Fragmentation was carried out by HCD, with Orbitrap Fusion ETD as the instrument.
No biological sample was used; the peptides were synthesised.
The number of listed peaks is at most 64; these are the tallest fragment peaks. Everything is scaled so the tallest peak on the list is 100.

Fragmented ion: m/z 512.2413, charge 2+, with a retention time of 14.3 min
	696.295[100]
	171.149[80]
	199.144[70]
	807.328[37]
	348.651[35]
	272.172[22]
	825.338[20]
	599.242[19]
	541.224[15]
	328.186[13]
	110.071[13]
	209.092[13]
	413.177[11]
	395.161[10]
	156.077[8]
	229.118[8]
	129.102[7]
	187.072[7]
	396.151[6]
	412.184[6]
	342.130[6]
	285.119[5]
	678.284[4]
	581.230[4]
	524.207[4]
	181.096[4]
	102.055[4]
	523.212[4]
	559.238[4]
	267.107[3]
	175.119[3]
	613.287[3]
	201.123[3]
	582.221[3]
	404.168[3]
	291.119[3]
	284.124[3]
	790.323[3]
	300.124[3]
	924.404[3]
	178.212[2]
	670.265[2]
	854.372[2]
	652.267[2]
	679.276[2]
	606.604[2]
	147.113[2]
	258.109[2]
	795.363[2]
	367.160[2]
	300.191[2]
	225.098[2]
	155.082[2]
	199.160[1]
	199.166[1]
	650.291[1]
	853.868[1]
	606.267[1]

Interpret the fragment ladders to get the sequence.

Charge 2+ and m/z 512.2413 put the neutral mass of the precursor at 1022.468 Da.

Start at 19.018 (water plus a proton) and follow the y series from the C-terminus:
y1 156.077: +137.059 = H
y2 285.119: +129.042 = E
y3 413.177: +128.058 = Q
y 599.242: +186.065 = a gap consistent with W, or A + D, or E + G
y 696.295: +97.053 = P
y 825.338: +129.043 = E
y 924.404: +99.066 = V
Delta (MH+ - last y): 99.07 = V

b ions read from the N-terminal end; the starting point is a proton (1.007):
b2 199.144: +198.137 = perhaps V + V
b3 328.186: +129.042 = E

Together the steps give VVEP(186.065 Da)QEH, with each open stretch written as its mass.

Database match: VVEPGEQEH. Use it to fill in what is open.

Gap 186.065 -> GE (186.064)
The whole peptide comes to 1022.467 Da, against 1022.468 measured.

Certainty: almost certain
Fragment ions: y6 (696.295) | a2 (171.149) | b2 (199.144) | y7-H2O (807.328) | y6 2+ (348.651) | y7 (825.338) | y5 (599.242) | PGEQE internal (541.224) | b3 (328.186) | immonium H (110.071) | y3 (413.177) | y3-H2O (395.161) | y1 (156.077) | VE internal (229.118) | GE internal (187.072) | y3-NH3 (396.151) | PGEQ internal (412.184) | y2 (285.119) | y6-H2O (678.284) | y5-H2O (581.230) | y4-H2O (524.207) | immonium E (102.055) | y2-H2O (267.107) | VE-CO internal (201.123) | y5-NH3 (582.221) | y7-H2O 2+ (404.168) | y5-H2O 2+ (291.119) | EPG internal (284.124) | y5 2+ (300.124) | y8 (924.404) | y6-H2O M+1 (679.276) | EQ internal (258.109) | a3 (300.191) | PG internal (155.082)